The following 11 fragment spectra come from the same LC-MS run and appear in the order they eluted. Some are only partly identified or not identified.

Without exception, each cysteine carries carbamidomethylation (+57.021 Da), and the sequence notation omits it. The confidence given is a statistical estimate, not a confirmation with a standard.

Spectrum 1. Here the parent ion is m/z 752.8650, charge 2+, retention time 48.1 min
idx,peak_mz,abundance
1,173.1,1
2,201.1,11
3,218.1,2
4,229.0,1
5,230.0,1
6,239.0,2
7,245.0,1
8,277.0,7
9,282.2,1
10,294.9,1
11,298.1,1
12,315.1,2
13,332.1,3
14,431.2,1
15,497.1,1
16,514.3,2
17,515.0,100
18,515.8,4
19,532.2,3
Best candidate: DIDGN(deam)DQTITVNAK, probability 0.45; alternatively DIDGNDQ(deam)TITVNAK, probability 0.40; alternatively another sequence or form, probability 0.15
Protein: Flagellin D (flaD, P0C6C6)
Peak labels for the first candidate:
| m/z | ion |
|---|---|
| 332.1 | y3 |
| 532.2 | y5 |
| 315.1 | y3-NH3 |
| 201.1 | a2 or y2-NH3 |

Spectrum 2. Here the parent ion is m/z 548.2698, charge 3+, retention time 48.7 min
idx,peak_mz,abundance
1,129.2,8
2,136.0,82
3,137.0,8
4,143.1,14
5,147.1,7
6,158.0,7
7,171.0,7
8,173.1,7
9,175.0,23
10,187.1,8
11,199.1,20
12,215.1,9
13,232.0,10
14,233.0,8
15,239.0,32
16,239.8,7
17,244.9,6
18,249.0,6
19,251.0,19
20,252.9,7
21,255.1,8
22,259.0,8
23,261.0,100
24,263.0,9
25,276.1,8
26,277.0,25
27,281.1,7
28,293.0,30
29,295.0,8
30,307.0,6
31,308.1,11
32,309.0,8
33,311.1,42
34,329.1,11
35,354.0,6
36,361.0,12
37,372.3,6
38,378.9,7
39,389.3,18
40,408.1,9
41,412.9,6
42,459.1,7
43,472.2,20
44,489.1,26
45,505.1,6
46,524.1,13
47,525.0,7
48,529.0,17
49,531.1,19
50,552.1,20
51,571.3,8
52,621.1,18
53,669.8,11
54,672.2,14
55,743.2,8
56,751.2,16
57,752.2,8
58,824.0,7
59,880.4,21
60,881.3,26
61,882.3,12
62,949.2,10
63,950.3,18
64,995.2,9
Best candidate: AAYEGRDGGAE(me)YLTR, probability 0.45; alternatively AAYE(me)GRDGGAEYLTR, probability 0.20; alternatively AAYEGRD(me)GGAEYLTR, probability 0.10; alternatively AAYEGR(me)DGGAEYLTR, probability 0.05; alternatively another sequence or form, probability 0.20
Protein: Putative major head protein (ORF122, F1D1E5)
Peak labels for the first candidate:
| m/z | ion |
|---|---|
| 175.0 | y1 |
| 276.1 | y2 |
| 389.3 | y3 |
| 880.4 | y8 |
| 669.8 | y12++ |
| 751.2 | y13++ |
| 143.1 | b2 |
| 158.0 | y1-NH3 |
| 136.0 | imm. Y |

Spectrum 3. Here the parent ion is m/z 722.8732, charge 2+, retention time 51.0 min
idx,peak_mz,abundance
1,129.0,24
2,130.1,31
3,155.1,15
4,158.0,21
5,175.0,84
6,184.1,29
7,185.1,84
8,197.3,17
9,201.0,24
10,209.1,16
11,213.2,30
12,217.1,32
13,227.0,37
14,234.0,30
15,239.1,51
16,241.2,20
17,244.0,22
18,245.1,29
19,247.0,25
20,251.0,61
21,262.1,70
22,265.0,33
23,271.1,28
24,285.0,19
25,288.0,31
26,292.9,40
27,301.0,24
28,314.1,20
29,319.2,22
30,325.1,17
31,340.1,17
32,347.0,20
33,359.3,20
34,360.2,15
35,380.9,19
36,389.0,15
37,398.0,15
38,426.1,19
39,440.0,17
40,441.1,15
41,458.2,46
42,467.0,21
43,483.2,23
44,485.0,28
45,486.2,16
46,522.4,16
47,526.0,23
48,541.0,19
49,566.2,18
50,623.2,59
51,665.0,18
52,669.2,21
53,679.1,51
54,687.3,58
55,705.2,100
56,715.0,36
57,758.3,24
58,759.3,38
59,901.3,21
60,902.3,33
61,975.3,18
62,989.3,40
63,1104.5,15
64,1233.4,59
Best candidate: IVEDSE(me)GNEVAIR, probability 0.65; alternatively IVEDSEGNE(me)VAIR, probability 0.15; alternatively IVE(me)DSEGNEVAIR, probability 0.05; alternatively another sequence or form, probability 0.15
Protein: Putative baseplate component (ORF73, F1D195)
Peak labels for the first candidate:
| m/z | ion |
|---|---|
| 175.0 | y1 |
| 288.0 | y2 |
| 359.3 | y3 |
| 458.2 | y4 |
| 758.3 | y7 |
| 901.3 | y8 |
| 213.2 | b2 |
| 687.3 | b6 |
| 158.0 | y1-NH3 |
| 271.1 | y2-NH3 |
| 669.2 | b6-H2O |
| 185.1 | a2 |
| 314.1 | a3 |

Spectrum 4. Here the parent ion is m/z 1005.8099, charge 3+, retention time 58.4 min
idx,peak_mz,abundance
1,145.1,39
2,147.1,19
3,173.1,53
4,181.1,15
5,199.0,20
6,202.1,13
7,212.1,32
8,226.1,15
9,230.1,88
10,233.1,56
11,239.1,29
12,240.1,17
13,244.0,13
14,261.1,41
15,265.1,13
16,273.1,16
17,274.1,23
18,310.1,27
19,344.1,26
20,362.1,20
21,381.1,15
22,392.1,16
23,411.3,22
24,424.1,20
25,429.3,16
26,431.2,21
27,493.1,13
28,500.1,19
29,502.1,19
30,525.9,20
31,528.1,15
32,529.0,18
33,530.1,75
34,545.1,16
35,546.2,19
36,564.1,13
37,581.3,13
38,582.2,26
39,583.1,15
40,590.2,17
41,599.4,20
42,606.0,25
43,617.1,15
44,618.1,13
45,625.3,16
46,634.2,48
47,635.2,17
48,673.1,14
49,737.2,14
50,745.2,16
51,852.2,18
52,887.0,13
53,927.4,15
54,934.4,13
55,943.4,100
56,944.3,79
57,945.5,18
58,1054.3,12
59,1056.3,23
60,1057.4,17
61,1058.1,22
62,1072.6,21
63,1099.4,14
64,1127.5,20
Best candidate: TATKPYYTM(ox)EDVNN(deam)DKAIPTYSNAYK, probability 0.30; alternatively TATKPYYTM(ox)EDVN(deam)NDKAIPTYSNAYK, probability 0.25; alternatively another sequence or form, probability 0.45
Peak labels for the first candidate:
| m/z | ion |
|---|---|
| 147.1 | y1 |
| 310.1 | y2 |
| 381.1 | y3 |
| 582.2 | y5 |
| 745.2 | y6 |
| 943.4 | y8 |
| 1127.5 | y10 |
| 173.1 | b2 |
| 274.1 | b3 |
| 145.1 | a2 |
| 1056.3 | y9 or b9-NH3 |

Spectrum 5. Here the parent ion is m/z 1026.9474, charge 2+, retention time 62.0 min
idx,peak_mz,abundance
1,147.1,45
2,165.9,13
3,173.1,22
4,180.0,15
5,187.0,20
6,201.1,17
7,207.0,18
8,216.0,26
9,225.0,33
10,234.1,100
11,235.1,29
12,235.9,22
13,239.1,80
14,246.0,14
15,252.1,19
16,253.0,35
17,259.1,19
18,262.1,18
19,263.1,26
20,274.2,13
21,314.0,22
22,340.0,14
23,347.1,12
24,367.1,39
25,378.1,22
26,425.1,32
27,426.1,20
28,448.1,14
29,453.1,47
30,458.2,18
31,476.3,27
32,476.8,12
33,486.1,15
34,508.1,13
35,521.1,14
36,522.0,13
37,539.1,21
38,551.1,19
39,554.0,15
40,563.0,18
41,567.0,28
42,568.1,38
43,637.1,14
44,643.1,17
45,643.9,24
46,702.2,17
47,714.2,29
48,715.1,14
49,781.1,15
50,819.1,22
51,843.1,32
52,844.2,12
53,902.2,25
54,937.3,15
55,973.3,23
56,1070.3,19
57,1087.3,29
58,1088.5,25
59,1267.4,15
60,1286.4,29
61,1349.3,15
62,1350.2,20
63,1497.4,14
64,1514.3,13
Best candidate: SIDHNFEEDM(ox)DVEELSK, probability 0.99
Formula: C85H129N21O36S
Monoisotopic mass: 2051.8630 Da
Error: +8.4 ppm
Cleavages seen: 12 of 16
Protein: Uncharacterized protein ORF127 (ORF127, F1D1F0)
Peak labels:
| m/z | ion |
|---|---|
| 147.1 | y1 |
| 234.1 | y2 |
| 347.1 | y3 |
| 476.3 | y4 |
| 819.1 | y7 |
| 201.1 | b2 |
| 453.1 | b4 |
| 567.0 | b5 |
| 714.2 | b6 |
| 843.1 | b7 |
| 1087.3 | b9 |
| 1349.3 | b11 |
| 216.0 | y2-H2O |
| 458.2 | y4-H2O |
| 1070.3 | b9-NH3 |
| 173.1 | a2 |
| 425.1 | a4 |
| 539.1 | a5 |
| 715.1 | b6 13C |
| 844.2 | b7 13C |
| 1088.5 | b9 13C |

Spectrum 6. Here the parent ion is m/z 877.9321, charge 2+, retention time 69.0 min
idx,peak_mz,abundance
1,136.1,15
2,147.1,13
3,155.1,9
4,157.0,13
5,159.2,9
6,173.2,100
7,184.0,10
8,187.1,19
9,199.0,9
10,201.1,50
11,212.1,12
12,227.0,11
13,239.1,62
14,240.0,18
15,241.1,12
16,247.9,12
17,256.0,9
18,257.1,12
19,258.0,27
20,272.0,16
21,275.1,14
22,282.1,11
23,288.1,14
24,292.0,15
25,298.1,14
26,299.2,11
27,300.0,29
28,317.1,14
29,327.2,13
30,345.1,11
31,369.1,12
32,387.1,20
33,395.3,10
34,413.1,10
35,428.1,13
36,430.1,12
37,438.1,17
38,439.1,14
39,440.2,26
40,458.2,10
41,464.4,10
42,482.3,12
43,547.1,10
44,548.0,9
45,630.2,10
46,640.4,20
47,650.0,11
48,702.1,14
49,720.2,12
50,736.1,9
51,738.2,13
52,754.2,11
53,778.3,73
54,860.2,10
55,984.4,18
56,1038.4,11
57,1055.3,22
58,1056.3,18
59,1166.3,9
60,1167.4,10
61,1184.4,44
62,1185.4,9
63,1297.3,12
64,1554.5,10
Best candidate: none found

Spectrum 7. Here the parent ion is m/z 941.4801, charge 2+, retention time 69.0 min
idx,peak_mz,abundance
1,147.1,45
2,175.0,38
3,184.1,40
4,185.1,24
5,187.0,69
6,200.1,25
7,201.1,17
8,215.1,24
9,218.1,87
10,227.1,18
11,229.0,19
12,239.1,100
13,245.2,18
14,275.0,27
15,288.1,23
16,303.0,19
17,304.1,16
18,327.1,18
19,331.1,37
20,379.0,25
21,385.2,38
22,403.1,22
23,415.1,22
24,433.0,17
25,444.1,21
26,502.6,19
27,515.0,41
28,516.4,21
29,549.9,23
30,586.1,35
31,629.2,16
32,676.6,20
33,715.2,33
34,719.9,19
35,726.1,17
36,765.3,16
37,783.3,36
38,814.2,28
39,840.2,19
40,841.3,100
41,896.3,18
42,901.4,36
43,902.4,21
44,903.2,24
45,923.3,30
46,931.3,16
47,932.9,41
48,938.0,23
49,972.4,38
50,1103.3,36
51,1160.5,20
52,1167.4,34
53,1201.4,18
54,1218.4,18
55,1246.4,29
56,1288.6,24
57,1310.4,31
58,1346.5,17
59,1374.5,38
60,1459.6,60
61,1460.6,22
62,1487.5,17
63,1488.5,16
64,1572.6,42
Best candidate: TLNDM(ox)RQEYE(me)QLIAK, probability 0.85; alternatively another sequence or form, probability 0.15
Formula: C80H132N22O28S
Monoisotopic mass: 1880.9302 Da
Error: +8.2 ppm
Cleavages seen: 6 of 14
Protein: Keratin, type I cytoskeletal 9 (KRT9, P35527)
Peak labels:
| m/z | ion |
|---|---|
| 147.1 | y1 |
| 218.1 | y2 |
| 331.1 | y3 |
| 715.2 | y6 |
| 215.1 | b2 |
| 1167.4 | b9 |
| 1310.4 | b10 |
| 200.1 | y2-H2O |
| 187.0 | a2 |
| 444.1 | b4 or y4 |
| 719.9 | y11++ or b11++ |

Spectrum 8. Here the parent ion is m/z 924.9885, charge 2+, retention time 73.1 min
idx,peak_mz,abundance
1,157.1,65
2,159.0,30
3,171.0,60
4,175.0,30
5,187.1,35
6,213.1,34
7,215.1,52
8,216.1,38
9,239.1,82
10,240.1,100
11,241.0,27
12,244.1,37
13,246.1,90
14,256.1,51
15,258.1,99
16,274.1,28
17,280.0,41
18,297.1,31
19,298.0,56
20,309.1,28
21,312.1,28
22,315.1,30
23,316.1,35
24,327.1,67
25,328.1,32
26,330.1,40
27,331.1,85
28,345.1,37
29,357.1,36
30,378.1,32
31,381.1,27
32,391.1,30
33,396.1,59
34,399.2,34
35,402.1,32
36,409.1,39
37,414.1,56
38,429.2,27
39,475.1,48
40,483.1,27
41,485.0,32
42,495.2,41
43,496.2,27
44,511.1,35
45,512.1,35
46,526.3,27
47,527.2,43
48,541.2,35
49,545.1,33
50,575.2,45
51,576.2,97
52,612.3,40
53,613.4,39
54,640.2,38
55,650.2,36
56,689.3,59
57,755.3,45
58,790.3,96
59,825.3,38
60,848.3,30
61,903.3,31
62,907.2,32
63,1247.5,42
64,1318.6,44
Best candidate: GVTSSVANETITITNN(deam)VK, probability 0.80; alternatively GVTSSVANETITITN(deam)NVK, probability 0.15
Protein: Putative baseplate component (ORF73, F1D195)
Peak labels for the first candidate:
| m/z | ion |
|---|---|
| 246.1 | y2 |
| 475.1 | y4 |
| 576.2 | y5 |
| 689.3 | y6 |
| 790.3 | y7 |
| 903.3 | y8 |
| 1247.5 | y11 |
| 1318.6 | y12 |
| 157.1 | b2 |
| 258.1 | b3 |
| 345.1 | b4 |
| 327.1 | b4-H2O |
| 414.1 | b5-H2O |

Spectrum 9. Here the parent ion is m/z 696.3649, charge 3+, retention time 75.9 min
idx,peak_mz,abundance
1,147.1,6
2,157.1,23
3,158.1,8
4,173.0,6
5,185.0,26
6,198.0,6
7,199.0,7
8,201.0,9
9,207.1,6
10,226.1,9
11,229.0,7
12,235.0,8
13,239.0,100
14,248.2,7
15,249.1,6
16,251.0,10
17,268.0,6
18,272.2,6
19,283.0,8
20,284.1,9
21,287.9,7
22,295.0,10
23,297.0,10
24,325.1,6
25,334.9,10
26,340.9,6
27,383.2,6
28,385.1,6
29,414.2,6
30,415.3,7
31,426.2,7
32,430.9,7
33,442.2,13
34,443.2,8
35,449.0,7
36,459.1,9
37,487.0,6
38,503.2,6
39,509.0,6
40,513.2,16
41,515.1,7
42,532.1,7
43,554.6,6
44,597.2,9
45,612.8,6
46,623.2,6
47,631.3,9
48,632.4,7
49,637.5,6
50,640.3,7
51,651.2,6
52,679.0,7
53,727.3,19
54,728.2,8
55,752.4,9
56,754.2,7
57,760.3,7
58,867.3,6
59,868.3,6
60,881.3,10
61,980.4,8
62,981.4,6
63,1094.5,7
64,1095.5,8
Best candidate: IAETTSFGGN(deam)KLLNGTFSTK, probability 0.60; alternatively IAETTSFGGNKLLN(deam)GTFSTK, probability 0.25
Protein: Flagellin D (flaD, P0C6C6)
Peak labels for the first candidate:
| m/z | ion |
|---|---|
| 147.1 | y1 |
| 248.2 | y2 |
| 334.9 | y3 |
| 640.3 | y6 |
| 754.2 | y7 |
| 867.3 | y8 |
| 980.4 | y9 |
| 185.0 | b2 |
| 415.3 | b4 |
| 157.1 | a2 |
| 981.4 | y9 13C |

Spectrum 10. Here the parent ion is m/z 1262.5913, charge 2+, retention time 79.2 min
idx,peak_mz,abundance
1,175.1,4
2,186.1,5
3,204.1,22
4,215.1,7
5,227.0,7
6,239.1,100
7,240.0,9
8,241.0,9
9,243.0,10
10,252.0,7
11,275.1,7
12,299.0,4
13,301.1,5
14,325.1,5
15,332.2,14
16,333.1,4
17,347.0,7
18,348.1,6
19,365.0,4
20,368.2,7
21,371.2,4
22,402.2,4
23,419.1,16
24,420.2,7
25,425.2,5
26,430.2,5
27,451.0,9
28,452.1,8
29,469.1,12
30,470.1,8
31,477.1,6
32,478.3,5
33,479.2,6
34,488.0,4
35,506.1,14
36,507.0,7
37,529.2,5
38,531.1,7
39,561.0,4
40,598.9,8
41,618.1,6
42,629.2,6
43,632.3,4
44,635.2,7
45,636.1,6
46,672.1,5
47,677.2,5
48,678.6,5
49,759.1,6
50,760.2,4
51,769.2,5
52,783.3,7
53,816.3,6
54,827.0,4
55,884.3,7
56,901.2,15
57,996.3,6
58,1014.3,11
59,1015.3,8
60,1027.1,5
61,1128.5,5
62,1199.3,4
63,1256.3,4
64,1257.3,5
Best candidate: EIE(me)TYHNLLEGGQEDFESSGAGK, probability 0.25; alternatively E(me)IETYHNLLEGGQEDFESSGAGK, probability 0.15; alternatively another sequence or form, probability 0.60
Peak labels for the first candidate:
| m/z | ion |
|---|---|
| 204.1 | y2 |
| 275.1 | y3 |
| 332.2 | y4 |
| 419.1 | y5 |
| 506.1 | y6 |
| 635.2 | y7 |
| 243.0 | b2 |
| 901.2 | b7 |
| 1014.3 | b8 |
| 186.1 | y2-H2O |
| 618.1 | y7-NH3 |
| 368.2 | b3-H2O |
| 469.1 | b4-H2O |
| 632.3 | b5-H2O |
| 769.2 | b6-H2O |
| 884.3 | b7-NH3 |
| 996.3 | b8-H2O |
| 215.1 | a2 |
| 1015.3 | b8 13C |

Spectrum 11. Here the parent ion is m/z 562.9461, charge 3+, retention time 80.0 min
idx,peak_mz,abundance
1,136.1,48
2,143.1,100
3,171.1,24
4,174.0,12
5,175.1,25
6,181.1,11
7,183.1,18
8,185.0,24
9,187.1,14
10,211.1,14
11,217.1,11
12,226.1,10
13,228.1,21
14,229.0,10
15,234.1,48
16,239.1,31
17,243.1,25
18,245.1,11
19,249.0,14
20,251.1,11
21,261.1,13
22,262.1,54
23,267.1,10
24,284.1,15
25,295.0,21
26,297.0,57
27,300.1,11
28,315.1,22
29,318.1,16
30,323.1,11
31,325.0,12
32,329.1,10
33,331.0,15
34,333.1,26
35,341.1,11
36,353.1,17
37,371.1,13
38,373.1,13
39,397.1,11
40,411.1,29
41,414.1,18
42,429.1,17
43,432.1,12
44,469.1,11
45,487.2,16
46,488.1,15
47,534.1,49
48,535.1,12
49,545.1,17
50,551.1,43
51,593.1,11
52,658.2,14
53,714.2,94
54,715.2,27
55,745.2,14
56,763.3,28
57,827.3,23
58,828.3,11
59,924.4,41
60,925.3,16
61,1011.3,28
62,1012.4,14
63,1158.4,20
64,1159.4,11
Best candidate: GIDDKFSPLYW(diox)SAR, probability 0.90
Formula: C77H111N19O24
Monoisotopic mass: 1685.8049 Da
Error: +6.8 ppm
Cleavages seen: 9 of 13
Protein: Uncharacterized protein ORF125 (ORF125, F1D1E8)
Peak labels:
| m/z | ion |
|---|---|
| 175.1 | y1 |
| 333.1 | y3 |
| 551.1 | y4 |
| 714.2 | y5 |
| 827.3 | y6 |
| 414.1 | y6++ |
| 924.4 | y7 |
| 1011.3 | y8 |
| 1158.4 | y9 |
| 171.1 | b2 |
| 763.3 | b7 |
| 487.2 | b9++ |
| 228.1 | y2-H2O |
| 315.1 | y3-H2O |
| 534.1 | y4-NH3 |
| 658.2 | b6-H2O |
| 745.2 | b7-H2O |
| 143.1 | a2 |
| 373.1 | a4 or b7-H2O++ |
| 136.1 | imm. Y |
| 535.1 | y4-NH3 13C |
| 715.2 | y5 13C |
| 828.3 | y6 13C |
| 925.3 | y7 13C |
| 1012.4 | y8 13C |
| 1159.4 | y9 13C |

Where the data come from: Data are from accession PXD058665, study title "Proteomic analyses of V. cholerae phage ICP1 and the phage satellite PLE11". The study's record names Vibrio cholerae O1 biovar El Tor str. N16961 and Vibrio phage ICP1_2006_E. Sample conditions: strain: ICP1_2006_Dha_E deltaCRISPR deltacas2-3; material: purified ICP1 virions; genotype: PLE-negative host; treatment: infection with ICP1_2006_Dha_E deltaCRISPR deltacas2-3 at MOI 2.5. Digestion enzyme: trypsin. The spectra come from Orbitrap Fusion Lumos, and fragmentation was by HCD. Low-resolution MS/MS; allow 0.5 m/z on fragment masses.